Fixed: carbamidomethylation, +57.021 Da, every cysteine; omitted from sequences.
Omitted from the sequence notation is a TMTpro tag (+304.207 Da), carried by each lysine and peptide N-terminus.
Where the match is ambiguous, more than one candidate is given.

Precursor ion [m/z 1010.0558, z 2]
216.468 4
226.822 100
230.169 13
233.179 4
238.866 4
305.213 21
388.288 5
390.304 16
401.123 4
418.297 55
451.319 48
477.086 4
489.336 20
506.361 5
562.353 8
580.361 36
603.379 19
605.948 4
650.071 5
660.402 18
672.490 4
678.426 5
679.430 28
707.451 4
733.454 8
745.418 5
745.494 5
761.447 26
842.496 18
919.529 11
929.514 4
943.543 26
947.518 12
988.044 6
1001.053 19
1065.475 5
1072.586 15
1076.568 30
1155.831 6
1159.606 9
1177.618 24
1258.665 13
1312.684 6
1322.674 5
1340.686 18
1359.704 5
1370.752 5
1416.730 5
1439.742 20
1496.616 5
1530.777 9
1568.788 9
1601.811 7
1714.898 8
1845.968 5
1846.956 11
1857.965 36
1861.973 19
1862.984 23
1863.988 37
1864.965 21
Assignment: LANGTWETYVEK
Match probability: 0.99
Mods: only the fixed ones | Formula: C80[13C]14H145N17[15N]4O27 | Error: +0.0 ppm | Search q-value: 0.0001 | Taxon: Bdellovibrio bacteriovorus | Precursor neutral mass: 2018.097 Da | Residues the ladder does not order: none
Labelled peaks:
216.468 4 none
226.822 100 none
230.169 13 none
233.179 4 none
238.866 4 none
305.213 21 cleaved tag
388.288 5 none
390.304 16 a1+
401.123 4 none
418.297 55 b1+
451.319 48 y1+
477.086 4 none
489.336 20 b2+
506.361 5 none
562.353 8 y2-H2O+
580.361 36 y2+
603.379 19 b3+
605.948 4 none
650.071 5 none
660.402 18 b4+
672.490 4 none
678.426 5 none
679.430 28 y3+
707.451 4 none
733.454 8 a5+
745.418 5 none
745.494 5 none
761.447 26 b5+
842.496 18 y4+
919.529 11 a6+
929.514 4 b6-H2O+
943.543 26 y5+
947.518 12 b6+
988.044 6 none
1001.053 19 p-H2O++
1065.475 5 none
1072.586 15 y6+
1076.568 30 b7+
1155.831 6 none
1159.606 9 b8-H2O+
1177.618 24 b8+
1258.665 13 y7+
1312.684 6 a9+
1322.674 5 b9-H2O+
1340.686 18 b9+
1359.704 5 y8+
1370.752 5 none
1416.730 5 y9+
1439.742 20 b10+
1496.616 5 none
1530.777 9 y10+
1568.788 9 b11+
1601.811 7 y11+
1714.898 8 none
1845.968 5 none
1846.956 11 none
1857.965 36 none
1861.973 19 none
1862.984 23 none
1863.988 37 none
1864.965 21 none

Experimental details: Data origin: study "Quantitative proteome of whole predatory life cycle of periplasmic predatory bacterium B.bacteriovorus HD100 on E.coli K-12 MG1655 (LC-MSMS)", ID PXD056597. Material from Bdellovibrio bacteriovorus HD100 was analysed. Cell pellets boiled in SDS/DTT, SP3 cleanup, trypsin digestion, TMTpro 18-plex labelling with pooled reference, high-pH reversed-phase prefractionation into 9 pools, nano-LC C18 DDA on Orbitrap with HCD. Conditions of this sample: strain: HD100 and K-12 MG1655; material: cell pellet; genotype: wild type; medium: Ca/HEPES buffer. The protease used was trypsin. Instrument = Orbitrap Fusion Lumos.